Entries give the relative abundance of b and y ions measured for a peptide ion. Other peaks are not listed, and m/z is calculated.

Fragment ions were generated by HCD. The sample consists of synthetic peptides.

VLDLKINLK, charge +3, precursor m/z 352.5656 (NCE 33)
147.113:52.0 <y(1)>
213.160:7.0 <b(2)>
260.197:25.0 <y(2)>
308.213:9.0 <y(5)^2>
328.187:5.0 <b(3)>
364.755:24.0 <y(6)^2>
374.240:56.0 <y(3)>
422.269:17.0 <y(7)^2>
478.811:4.0 <y(8)^2>
487.324:100.0 <y(4)>
615.419:79.0 <y(5)>
728.503:23.0 <y(6)>
843.530:21.0 <y(7)>

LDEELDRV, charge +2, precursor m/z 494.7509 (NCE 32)
118.086:9.0 <y(1)>
229.118:43.0 <b(2)>
274.187:20.0 <y(2)>
358.161:5.0 <b(3)>
389.214:24.0 <y(3)>
487.203:3.0 <b(4)>
502.298:44.0 <y(4)>
631.341:43.0 <y(5)>
760.384:89.0 <y(6)>
875.411:100.0 <y(7)>

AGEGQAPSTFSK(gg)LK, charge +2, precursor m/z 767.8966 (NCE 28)
129.066:2.0 <b(2)>
147.113:2.0 <y(1)>
258.108:5.0 <b(3)>
260.197:2.0 <y(2)>
315.130:6.0 <b(4)>
443.188:8.0 <b(5)>
502.335:2.0 <y(3)>
511.287:6.0 <y(8)^2>
514.226:15.0 <b(6)>
546.806:2.0 <y(9)^2>
589.367:5.0 <y(4)>
639.346:3.0 <y(11)^2>
703.867:2.0 <y(12)^2>
732.378:1.0 <y(13)^2>
736.435:4.0 <y(5)>
837.483:4.0 <y(6)>
924.515:5.0 <y(7)>
1021.568:100.0 <y(8)>
1092.605:30.0 <y(9)>
1220.663:2.0 <y(10)>
1277.685:3.0 <y(11)>
1388.680:1.0 <b(13)>

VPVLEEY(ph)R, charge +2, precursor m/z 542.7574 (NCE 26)
197.128:19.0 <b(2)>
296.197:7.0 <b(3)>
409.281:3.0 <b(4)>
418.149:4.0 <y(2)>
444.697:2.0 <y(6)^2>
493.223:100.0 <y(7)^2>
538.324:1.0 <b(5)>
547.191:5.0 <y(3)>
676.234:11.0 <y(4)>
789.318:30.0 <y(5)>
888.386:19.0 <y(6)>
985.439:8.0 <y(7)>

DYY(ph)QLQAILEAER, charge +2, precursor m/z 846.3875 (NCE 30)
175.119:22.0 <y(1)>
279.098:20.0 <b(2)>
304.162:6.0 <y(2)>
375.199:25.0 <y(3)>
504.241:30.0 <y(4)>
522.127:31.0 <b(3)>
617.325:66.0 <y(5)>
650.186:38.0 <b(4)>
730.409:43.0 <y(6)>
763.270:21.0 <b(5)>
801.446:91.0 <y(7)>
929.505:100.0 <y(8)>
962.366:14.0 <b(7)>
1042.589:50.0 <y(9)>
1170.648:45.0 <y(10)>
1413.677:18.0 <y(11)>

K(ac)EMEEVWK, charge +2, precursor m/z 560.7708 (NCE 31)
147.113:29.0 <y(1)>
300.155:52.0 <b(2)>
333.192:69.0 <y(2)>
431.196:15.0 <b(3)>
432.261:17.0 <y(3)>
560.238:6.0 <b(4)>
689.281:10.0 <b(5)>
690.346:22.0 <y(5)>
788.349:7.0 <b(6)>
821.386:100.0 <y(6)>
950.429:42.0 <y(7)>
974.429:2.0 <b(7)>

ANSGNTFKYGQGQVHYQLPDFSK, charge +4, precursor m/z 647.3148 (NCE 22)
186.087:27.3 <b(2)>
273.119:6.1 <b(3)>
381.213:3.0 <y(3)>
593.293:1.5 <y(5)>
617.317:1.5 <y(10)^2>
632.320:6.1 <y(16)^3>
681.346:13.6 <y(11)^2>
709.857:9.1 <y(12)^2>
715.025:15.1 <y(18)^3>
753.039:12.1 <y(19)^3>
772.047:24.2 <y(20)^3>
773.886:3.0 <y(13)^2>
795.376:10.6 <b(15)^2>
801.057:100.0 <y(21)^3>
802.397:15.1 <y(14)^2>
839.072:10.6 <y(22)^3>
883.928:4.5 <y(15)^2>

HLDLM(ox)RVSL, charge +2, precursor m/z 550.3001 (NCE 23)
110.071:22.2 <immonium H>
132.102:3.7 <y(1)>
219.134:1.9 <y(2)>
251.150:75.9 <b(2)>
366.177:11.1 <b(3)>
391.703:5.6 <b(6)^2>
441.237:22.2 <b(7)^2>
474.303:1.9 <y(4)>
479.261:5.6 <b(4)>
481.771:3.7 <y(8)^2>
484.753:22.2 <b(8)^2>
621.339:3.7 <y(5)>
734.423:16.7 <y(6)>
849.450:100.0 <y(7)>
962.534:40.7 <y(8)>

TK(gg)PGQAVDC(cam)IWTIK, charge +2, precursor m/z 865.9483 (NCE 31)
147.113:5.0 <y(1)>
260.197:3.0 <y(2)>
344.193:41.0 <b(2)>
361.245:6.0 <y(3)>
547.324:8.0 <y(4)>
660.408:3.0 <y(5)>
694.356:46.0 <y(12)^2>
815.424:5.0 <y(13)^2>
820.439:11.0 <y(6)>
935.466:14.0 <y(7)>
1034.534:11.0 <y(8)>
1105.571:12.0 <y(9)>
1233.630:3.0 <y(10)>
1290.651:8.0 <y(11)>
1370.652:3.0 <b(11)>
1387.704:100.0 <y(12)>

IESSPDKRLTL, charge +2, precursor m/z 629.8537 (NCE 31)
132.102:2.5 <y(1)>
233.150:2.5 <y(2)>
243.134:58.7 <b(2)>
315.719:1.2 <y(5)^2>
330.166:12.5 <b(3)>
417.198:2.5 <b(4)>
421.758:35.0 <y(7)^2>
457.241:3.8 <b(8)^2>
465.274:22.5 <y(8)^2>
502.335:6.2 <y(4)>
508.790:51.3 <y(9)^2>
513.783:3.8 <b(9)^2>
564.306:30.0 <b(10)^2>
573.312:71.2 <y(10)^2>
745.457:5.0 <y(6)>
842.509:68.8 <y(7)>
913.474:1.2 <b(8)>
929.541:21.3 <y(8)>
1016.573:100.0 <y(9)>
1026.558:1.2 <b(9)>
1127.605:2.5 <b(10)>
1145.616:22.5 <y(10)>

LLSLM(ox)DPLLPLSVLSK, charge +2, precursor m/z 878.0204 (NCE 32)
147.113:5.0 <y(1)>
227.175:15.0 <b(2)>
234.145:15.0 <y(2)>
314.207:18.0 <b(3)>
347.229:27.0 <y(3)>
427.292:3.0 <b(4)>
446.297:3.0 <y(4)>
533.329:9.0 <y(5)>
533.847:4.0 <y(10)^2>
574.327:3.0 <b(5)>
646.413:3.0 <y(6)>
689.354:7.0 <b(6)>
743.466:100.0 <y(7)>
786.407:9.0 <b(7)>
856.550:18.0 <y(8)>
899.491:7.0 <b(8)>
969.634:4.0 <y(9)>
1012.575:6.0 <b(9)>
1066.687:60.0 <y(10)>
1181.714:25.0 <y(11)>
1328.749:10.0 <y(12)>
1441.833:2.0 <y(13)>
1528.865:4.0 <y(14)>

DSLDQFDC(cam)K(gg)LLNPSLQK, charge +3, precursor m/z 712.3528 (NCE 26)
147.113:10.0 <y(1)>
203.066:24.0 <b(2)>
275.171:7.0 <y(2)>
286.674:4.0 <y(5)^2>
316.150:9.0 <b(3)>
343.695:3.0 <y(6)^2>
388.255:6.0 <y(3)>
400.237:3.0 <y(7)^2>
431.177:14.0 <b(4)>
475.287:4.0 <y(4)>
559.236:10.0 <b(5)>
572.340:100.0 <y(5)>
577.848:8.0 <y(9)^2>
612.253:6.0 <b(9)^2>
657.864:12.0 <y(10)^2>
668.796:7.0 <b(10)^2>
686.383:83.0 <y(6)>
715.377:17.0 <y(11)^2>
725.338:3.0 <b(11)^2>
788.911:27.0 <y(12)^2>
799.467:55.0 <y(7)>
852.941:18.0 <y(13)^2>
910.454:68.0 <y(14)^2>
912.551:22.0 <y(8)>
966.996:28.0 <y(15)^2>
1223.500:6.0 <b(9)>
1314.720:4.0 <y(10)>
1336.584:8.0 <b(10)>